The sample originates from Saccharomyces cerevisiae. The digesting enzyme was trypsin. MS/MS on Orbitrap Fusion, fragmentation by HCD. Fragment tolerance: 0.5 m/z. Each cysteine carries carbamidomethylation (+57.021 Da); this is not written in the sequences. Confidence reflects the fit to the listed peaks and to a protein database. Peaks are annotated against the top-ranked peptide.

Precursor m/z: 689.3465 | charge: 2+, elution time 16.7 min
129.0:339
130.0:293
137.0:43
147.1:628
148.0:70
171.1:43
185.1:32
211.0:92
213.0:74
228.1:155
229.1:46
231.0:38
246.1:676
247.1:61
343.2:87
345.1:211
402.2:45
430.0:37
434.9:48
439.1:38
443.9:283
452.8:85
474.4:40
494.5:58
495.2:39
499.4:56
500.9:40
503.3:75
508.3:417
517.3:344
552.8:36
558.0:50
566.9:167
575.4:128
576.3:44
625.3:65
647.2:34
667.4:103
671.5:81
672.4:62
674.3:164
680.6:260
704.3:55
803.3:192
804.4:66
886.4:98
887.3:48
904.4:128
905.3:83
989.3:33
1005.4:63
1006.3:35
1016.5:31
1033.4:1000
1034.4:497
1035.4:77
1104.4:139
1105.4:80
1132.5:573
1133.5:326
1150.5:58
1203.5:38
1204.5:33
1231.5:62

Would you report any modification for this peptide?
No reportable modification.

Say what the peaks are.
y1 +K = 147.1 | y2 +V = 246.1 | y3 +V = 345.1 | y5 +TE = 575.4 | y10 = 1150.5 | b2 +AR = 228.1 | b3 +D = 343.2 | b6 +TTE = 674.3 | b7 +E = 803.3 | b8 +T = 904.4 | b8++ = 452.8 | b9 +E = 1033.4 | b10 +V = 1132.5 | b11 +V = 1231.5 | y1-H2O = 129.0 | b2-NH3 = 211.0 | b8-H2O = 886.4 | b8-H2O++ = 443.9 | b9-NH3 = 1016.5 | a9 = 1005.4 | a10 = 1104.4 | a11 = 1203.5 | b9++ or a5 = 517.3 | b10++ or y10-H2O++ = 566.9 | parent-H2O++ = 680.6 | y5 isotope = 576.3 | b7 isotope = 804.4 | b8 isotope = 905.3 | b9 isotope = 1034.4 | b10 isotope = 1133.5

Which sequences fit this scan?
1. ARDTTEETEVVK 0.99